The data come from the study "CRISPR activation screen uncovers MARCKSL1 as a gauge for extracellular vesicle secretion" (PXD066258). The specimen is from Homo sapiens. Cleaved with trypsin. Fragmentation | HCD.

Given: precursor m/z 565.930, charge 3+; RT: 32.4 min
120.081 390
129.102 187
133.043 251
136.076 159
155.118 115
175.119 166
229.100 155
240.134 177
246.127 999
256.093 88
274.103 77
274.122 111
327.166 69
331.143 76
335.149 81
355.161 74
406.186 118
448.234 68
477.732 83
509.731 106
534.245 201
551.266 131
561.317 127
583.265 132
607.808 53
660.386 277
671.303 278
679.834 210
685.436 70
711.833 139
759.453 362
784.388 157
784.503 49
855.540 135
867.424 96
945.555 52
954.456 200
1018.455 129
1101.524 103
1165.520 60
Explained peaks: 120.081: F immonium; 133.043: a1; 175.119: y1; 246.127: a2; 274.122: b2; 331.143: b3; 335.149: y2; 406.186: y3; 477.732: y8-CH4SO++; 509.731: y8++; 534.245: y4; 551.266: y9-CH4SO++; 583.265: y9++; 671.303: y5; 679.834: y12-CH4SO++; 711.833: y12++; 784.388: y6; 867.424: y7-CH4SO; 954.456: y8-CH4SO; 1018.455: y8; 1101.524: y9-CH4SO; 1165.520: y9
Peptide matches:
- C(+57.02)LGSLFSM(+15.99)LHQAC(+57.02)R 99%
Modifications: carbamidomethylation on C1, oxidation on M8 and carbamidomethylation on C13; Intensity explained: 65%; Bonds covered: 10 of 13; Species: Homo sapiens; Precursor neutral mass: 1694.768 Da